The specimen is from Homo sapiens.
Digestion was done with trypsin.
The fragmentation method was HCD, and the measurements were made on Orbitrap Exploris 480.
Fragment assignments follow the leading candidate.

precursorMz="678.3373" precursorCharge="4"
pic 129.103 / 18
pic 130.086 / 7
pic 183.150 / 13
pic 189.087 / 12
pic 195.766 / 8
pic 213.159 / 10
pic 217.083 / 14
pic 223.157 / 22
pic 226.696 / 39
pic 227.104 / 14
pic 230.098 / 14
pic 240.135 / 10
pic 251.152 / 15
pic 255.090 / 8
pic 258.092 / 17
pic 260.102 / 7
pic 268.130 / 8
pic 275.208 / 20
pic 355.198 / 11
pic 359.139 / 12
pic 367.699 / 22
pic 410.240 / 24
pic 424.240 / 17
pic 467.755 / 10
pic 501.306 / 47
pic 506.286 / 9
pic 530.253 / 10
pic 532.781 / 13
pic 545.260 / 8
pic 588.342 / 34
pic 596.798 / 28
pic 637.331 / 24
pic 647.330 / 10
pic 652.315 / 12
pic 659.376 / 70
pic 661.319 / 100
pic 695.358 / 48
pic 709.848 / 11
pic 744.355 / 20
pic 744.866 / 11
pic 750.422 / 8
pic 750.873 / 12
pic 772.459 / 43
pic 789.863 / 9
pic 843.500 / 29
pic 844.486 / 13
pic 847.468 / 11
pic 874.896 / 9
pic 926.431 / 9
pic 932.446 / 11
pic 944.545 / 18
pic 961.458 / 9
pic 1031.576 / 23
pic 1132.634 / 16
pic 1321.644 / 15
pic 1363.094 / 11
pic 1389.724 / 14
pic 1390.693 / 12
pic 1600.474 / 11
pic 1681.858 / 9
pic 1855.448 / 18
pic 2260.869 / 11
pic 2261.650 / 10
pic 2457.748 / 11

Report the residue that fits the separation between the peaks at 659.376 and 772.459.
Delta = 113.083; match: leucine or isoleucine (L/I) (residue mass 113.084).

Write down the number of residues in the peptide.
It has 24 residues.

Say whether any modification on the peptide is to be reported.
Yes, the peptide bears carbamidomethylation on C13.

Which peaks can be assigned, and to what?
275.208 y2 +KK | 501.306 y4 +PE | 588.342 y5 +S | 659.376 y6 +A | 772.459 y7 +I | 843.500 y8 +A | 944.545 y9 +T | 1031.576 y10 +S | 1132.634 y11 +T | 1389.724 y13 +PC[Carbamidomethyl] | 695.358 y13^2 | 932.446 y17^2 | 251.152 b2 +HI | 637.331 b5 +KEE | 367.699 b6^2 +P | 847.468 b7 +L | 424.240 b7^2 | 467.755 b8^2 +S | 596.798 b10^2 +EE | 1321.644 b11 +E | 661.319 b11^2 | 709.848 b12^2 +P | 789.863 b13^2 +C[Carbamidomethyl] | 129.103 y1-18 | 130.086 y1-17 | 750.873 y14-18^2 | 652.315 b11-18^2 | 874.896 b15-18^2 | 223.157 a2 | 189.087 TS internal | 217.083 SE internal | 227.104 EP internal | 230.098 PC[Carbamidomethyl]-28 internal | 258.092 PC[Carbamidomethyl] internal | 355.198 PEK internal | 359.139 PC[Carbamidomethyl]T internal

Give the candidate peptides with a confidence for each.
#1 HIKEEPLSEEEPC[Carbamidomethyl]TSTAIASPEKK (confident)

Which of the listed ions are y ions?
y2, y4, y5, y6, y7, y8, y9, y10, y11, y13 and y17.

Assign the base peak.
mz=661.319; ion=b11^2; description=the first 11 residues (HIKEEPLSEEE), charge 2+